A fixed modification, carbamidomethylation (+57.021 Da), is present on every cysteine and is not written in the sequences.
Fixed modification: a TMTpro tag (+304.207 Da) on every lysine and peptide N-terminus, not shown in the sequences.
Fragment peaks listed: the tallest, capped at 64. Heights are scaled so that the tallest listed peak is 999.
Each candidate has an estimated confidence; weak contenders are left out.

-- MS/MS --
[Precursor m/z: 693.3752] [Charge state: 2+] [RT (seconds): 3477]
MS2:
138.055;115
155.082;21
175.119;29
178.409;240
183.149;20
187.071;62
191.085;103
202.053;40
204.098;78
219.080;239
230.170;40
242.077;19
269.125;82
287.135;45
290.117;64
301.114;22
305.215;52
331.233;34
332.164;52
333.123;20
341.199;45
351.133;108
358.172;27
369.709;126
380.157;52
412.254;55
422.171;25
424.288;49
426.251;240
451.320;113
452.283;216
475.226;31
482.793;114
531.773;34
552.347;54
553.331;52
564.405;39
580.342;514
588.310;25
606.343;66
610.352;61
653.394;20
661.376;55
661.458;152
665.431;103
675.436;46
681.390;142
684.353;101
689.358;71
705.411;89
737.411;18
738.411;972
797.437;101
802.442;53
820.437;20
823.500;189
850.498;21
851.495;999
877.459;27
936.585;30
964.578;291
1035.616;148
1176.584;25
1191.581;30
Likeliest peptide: FTGAGILAM[Oxidation]AN
Estimated confidence: high
PTMs: oxidation on M9 | Share of listed intensity explained: 58% | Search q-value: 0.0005 | Protein: Peptidyl-prolyl cis-trans isomerase-like 1 (PPIL1, Q9Y3C6) | Position in protein: 92-102 | Protein's organism: Homo sapiens | Order not fixed by the main ion series: A10-N11
Fragment annotation:
187.071 → y2-NH3
191.085 → internal AM[Oxidation]-CO
204.098 → y2
219.080 → internal AM[Oxidation]
287.135 → y3-CH4SO
290.117 → internal AM[Oxidation]A
305.215 → whole tag
332.164 → internal LAM[Oxidation]
333.123 → y3-H2O
351.133 → y3
358.172 → y4-CH4SO
422.171 → y4
424.288 → a1
452.283 → b1
553.331 → b2
610.352 → b3
653.394 → a4
661.376 → parent-CH4SO^2+
681.390 → b4
738.411 → b5
823.500 → a6
851.495 → b6
936.585 → a7
964.578 → b7
1035.616 → b8

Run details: Organism: Homo sapiens. Conditions of this sample: strain: HCT116; material: cell lysate; extract: soluble fraction after 48-58 °C heat gradient; multiplexed treatments: water control, O-acetyl-ADP-ribose, ADP-ribose, nicotinamide, NAD, AMP (1 mM each). The digest was prepared with trypsin. Instrument used: Orbitrap Fusion Lumos. Fragmentation used: HCD.